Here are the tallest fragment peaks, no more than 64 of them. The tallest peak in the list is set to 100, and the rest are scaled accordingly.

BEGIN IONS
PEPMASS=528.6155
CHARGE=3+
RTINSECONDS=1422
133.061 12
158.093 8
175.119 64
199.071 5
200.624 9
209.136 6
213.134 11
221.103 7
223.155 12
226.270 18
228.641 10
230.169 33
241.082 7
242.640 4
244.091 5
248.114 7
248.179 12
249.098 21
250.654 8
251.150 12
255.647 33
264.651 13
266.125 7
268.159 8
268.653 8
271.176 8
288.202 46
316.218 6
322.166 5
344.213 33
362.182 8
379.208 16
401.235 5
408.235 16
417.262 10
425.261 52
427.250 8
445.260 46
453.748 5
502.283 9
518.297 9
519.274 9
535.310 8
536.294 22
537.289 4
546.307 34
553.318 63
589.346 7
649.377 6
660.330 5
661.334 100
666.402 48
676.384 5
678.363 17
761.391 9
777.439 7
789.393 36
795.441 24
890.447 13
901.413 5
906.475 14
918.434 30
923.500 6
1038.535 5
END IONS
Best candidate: [+229.1629]-NTTDQELQHIR, probability 99%
Modified residues: a TMT 6/10/11-plex tag on the N-terminus
Molecular formula: C63[13C]4H111N20[15N]O23
Monoisotopic mass: 1582.8266 Da
Precursor error: -1.2 ppm
Share of listed intensity explained: 74%
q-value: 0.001
Protein match: Eukaryotic translation initiation factor 6 (EIF6, P56537)
Species: Homo sapiens
Measured neutral mass: 1582.825 Da
Peptide ends: one end was not made by the enzyme
Order taken from the database: none
Ions assigned:
158.09,y1-NH3
175.12,y1
213.13,y3²⁺
223.16,int(HI-CO)
230.17,intact tag
244.09,int(DQ)
251.15,int(HI)
266.13,int(QH)
268.65,y4-NH3²⁺
271.18,y2-NH3
288.20,y2
316.22,a1
344.21,b1
379.21,int(LQH)
408.24,y3-NH3
417.26,a2
425.26,y3
427.25,b2-H2O
445.26,b2
535.31,y4-H2O
536.29,y4-NH3
546.31,b3
553.32,y4
649.38,y5-NH3
661.33,b4
666.40,y5
761.39,a5
777.44,y6-H2O
789.39,b5
795.44,y6
901.41,b6-NH3
906.48,y7-NH3
918.43,b6
923.50,y7
1038.54,y8

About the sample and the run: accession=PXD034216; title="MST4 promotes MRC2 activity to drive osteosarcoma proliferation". The material is from Homo sapiens. Sample conditions: strain: SaOS-2; material: osteosarcoma cells; tmt mix: MST4 overexpression and empty vector control, three replicates each. Enzyme: trypsin. The mass spectrometer used was Orbitrap Fusion, with HCD as the fragmentation method.